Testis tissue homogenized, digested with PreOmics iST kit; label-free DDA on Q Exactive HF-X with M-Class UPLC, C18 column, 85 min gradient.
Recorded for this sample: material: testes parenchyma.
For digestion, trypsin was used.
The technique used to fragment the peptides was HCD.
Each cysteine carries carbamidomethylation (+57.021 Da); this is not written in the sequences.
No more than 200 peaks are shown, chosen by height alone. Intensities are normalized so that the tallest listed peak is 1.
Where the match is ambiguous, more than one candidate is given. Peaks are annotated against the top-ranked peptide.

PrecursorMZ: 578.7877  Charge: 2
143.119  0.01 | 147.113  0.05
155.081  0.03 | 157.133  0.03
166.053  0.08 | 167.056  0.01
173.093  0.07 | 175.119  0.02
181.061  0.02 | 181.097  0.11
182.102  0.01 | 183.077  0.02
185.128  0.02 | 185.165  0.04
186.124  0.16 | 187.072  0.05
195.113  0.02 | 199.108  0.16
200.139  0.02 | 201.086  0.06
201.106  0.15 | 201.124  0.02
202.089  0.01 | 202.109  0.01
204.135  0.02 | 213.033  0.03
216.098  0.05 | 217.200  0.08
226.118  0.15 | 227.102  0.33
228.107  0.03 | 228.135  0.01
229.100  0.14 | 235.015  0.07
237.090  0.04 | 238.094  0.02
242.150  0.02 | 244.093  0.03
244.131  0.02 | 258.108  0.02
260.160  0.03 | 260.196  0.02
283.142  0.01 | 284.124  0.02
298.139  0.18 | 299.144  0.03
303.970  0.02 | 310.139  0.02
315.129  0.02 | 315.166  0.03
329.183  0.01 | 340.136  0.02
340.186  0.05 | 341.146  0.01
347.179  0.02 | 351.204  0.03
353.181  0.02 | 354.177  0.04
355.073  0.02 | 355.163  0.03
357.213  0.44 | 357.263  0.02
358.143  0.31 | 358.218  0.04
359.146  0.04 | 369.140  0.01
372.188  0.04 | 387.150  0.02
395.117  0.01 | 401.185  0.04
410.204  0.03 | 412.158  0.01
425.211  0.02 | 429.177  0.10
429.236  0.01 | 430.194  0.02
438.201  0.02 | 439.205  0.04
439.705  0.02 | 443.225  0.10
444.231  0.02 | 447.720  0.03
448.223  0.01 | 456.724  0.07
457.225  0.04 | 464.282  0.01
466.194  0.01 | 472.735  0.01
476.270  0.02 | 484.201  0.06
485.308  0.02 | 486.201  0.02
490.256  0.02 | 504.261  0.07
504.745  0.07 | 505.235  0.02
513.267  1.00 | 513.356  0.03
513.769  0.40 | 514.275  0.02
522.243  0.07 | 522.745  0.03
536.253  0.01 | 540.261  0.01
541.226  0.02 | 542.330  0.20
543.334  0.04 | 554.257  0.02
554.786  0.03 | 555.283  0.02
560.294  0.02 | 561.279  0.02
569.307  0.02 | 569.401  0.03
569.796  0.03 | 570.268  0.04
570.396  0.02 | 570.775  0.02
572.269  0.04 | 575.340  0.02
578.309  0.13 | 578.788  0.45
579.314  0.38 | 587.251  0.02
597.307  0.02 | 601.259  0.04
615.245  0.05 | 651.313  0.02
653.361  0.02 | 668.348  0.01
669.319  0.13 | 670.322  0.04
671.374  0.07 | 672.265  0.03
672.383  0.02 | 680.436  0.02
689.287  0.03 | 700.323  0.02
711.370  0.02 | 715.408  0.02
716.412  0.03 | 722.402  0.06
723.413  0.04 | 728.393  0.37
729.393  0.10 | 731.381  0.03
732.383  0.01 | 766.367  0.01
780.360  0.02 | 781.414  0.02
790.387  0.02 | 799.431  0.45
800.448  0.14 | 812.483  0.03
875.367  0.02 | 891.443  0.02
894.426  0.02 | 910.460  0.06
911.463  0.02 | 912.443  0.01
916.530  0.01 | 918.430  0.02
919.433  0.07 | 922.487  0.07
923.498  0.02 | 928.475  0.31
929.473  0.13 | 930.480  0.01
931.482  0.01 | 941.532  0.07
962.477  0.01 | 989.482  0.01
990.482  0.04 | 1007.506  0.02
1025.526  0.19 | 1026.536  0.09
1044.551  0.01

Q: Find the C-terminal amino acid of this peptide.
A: Leucine or isoleucine, written L/I.

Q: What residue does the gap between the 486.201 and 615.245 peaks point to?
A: Measured gap 129.044 versus residue mass 129.043: a match to glutamate (E).

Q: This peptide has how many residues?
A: It has 11 residues.

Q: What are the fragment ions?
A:
513.267	y(10)(2+)
799.431	y(8)
578.788	p(2+)
357.213	y(3)
513.769	y(10)(2+) 13C
728.393	y(7)
227.102	int(PE)
358.143	b(3)
928.475	y(9)
542.330	y(5)
1025.526	y(10)
298.139	int(PEA)
199.108	int(PE-CO)
186.124	int(GK)
226.118	int(PQ)
201.106	a(2)
229.100	b(2)
929.473	y(9) 13C
729.393	y(7) 13C
429.177	b(4)
1026.536	y(10) 13C
173.093	int(EA-CO)
504.261	y(10)-H2O(2+)
671.374	y(6)
484.201	int(PEAGE)
910.460	y(9)-H2O
201.086	int(EA)
187.072	int(GE)
340.186	y(3)-NH3
615.245	b(6)
358.218	y(3) 13C
401.185	a(4)
543.334	y(5) 13C
570.268	p-NH3(2+)
359.146	b(3) 13C
372.188	int(GEGK)
355.163	int(PEAG)
672.265	b(7)
315.166	int(EGK)
228.107	int(PE) 13C
244.093	int(GEG)
299.144	int(PEA) 13C
260.160	y(2)
485.308	y(4)
242.150	y(2)-H2O
258.108	int(EAG)
183.077	int(EA-H2O)
911.463	y(9)-H2O 13C
514.275	y(10)(2+) 13C2
340.136	b(3)-H2O
541.226	int(PEAGEG)
653.361	y(6)-H2O
570.775	p-NH3(2+) 13C
711.370	y(7)-NH3
672.383	y(6) 13C
1007.506	y(10)-H2O
387.150	int(EAGE)
315.129	int(AGEG)
587.251	a(6)
781.414	y(8)-H2O
486.201	b(5)
930.480	y(9) 13C2
931.482	y(9) 13C3
202.109	a(2) 13C
202.089	int(EA) 13C

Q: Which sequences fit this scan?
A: MPEAGEGKPQI
Confidence: 0.99

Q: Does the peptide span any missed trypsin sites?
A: Missed cleavages: none.

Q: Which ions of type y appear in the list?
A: y2, y3, y4, y5, y6, y7, y8, y9 and y10.

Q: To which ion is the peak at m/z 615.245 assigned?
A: m/z 615.245 = b(6); the first 6 residues (MPEAGE), charge 1+.